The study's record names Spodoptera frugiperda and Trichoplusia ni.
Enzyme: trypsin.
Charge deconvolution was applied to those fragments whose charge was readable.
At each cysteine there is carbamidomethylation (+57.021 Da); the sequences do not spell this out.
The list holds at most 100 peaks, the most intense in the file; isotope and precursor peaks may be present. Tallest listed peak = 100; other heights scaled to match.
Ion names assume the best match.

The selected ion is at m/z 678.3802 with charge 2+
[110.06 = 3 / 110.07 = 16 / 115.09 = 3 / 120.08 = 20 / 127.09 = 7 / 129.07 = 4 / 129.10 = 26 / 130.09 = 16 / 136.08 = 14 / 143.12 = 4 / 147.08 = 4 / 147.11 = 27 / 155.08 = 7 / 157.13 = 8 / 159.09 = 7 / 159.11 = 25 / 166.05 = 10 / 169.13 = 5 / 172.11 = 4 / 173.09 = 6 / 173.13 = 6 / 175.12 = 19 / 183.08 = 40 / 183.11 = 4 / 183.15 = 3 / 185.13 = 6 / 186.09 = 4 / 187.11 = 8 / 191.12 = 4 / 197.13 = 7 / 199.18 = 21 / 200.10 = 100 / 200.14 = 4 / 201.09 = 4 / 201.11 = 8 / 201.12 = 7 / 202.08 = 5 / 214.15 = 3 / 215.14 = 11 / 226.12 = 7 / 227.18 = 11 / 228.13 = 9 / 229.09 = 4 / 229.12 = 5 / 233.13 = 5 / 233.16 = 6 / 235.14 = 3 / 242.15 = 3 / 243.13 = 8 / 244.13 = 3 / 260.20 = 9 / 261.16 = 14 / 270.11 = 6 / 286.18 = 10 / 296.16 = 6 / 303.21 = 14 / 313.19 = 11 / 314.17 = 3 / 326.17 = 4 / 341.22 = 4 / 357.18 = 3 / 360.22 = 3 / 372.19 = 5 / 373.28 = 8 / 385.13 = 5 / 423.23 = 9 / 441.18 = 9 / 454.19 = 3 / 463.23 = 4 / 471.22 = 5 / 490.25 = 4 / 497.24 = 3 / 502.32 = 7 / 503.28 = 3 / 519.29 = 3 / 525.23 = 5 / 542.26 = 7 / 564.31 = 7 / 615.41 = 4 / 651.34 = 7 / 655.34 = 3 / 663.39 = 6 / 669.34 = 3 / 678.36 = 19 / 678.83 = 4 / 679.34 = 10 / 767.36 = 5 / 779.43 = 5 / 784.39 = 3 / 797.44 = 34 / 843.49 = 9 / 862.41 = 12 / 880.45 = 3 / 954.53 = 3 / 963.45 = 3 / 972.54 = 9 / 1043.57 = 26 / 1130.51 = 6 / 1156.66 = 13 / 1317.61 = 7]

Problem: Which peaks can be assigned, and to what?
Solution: 129.10 -> y1-H2O+ | 130.09 -> y1-NH3+ | 147.11 -> y1+ | 172.11 -> a2+ | 183.08 -> b2-NH3+ | 200.10 -> b2+ | 201.11 -> b2+ isotope | 260.20 -> y2+ | 296.16 -> b3-NH3+ | 313.19 -> b3+ | 314.17 -> int IAE | 357.18 -> int NLE | 373.28 -> y3+ | 471.22 -> int ENNL | 502.32 -> y4+ | 615.41 -> y5+ | 843.49 -> y7+ | 954.53 -> y8-H2O+ | 972.54 -> y8+ | 1043.57 -> y9+ | 1156.66 -> y10+

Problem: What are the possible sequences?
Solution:
1. AQIAENNLELLK [0.99]

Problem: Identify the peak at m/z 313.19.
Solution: You are looking at b3+ at m/z 313.19, which corresponds to the first 3 residues (AQI), charge 1+.

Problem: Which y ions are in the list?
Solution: y1, y2, y3, y4, y5, y7, y8, y9 and y10.

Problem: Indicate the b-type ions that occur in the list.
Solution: b2 and b3.

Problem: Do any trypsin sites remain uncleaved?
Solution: Missed cleavages: none.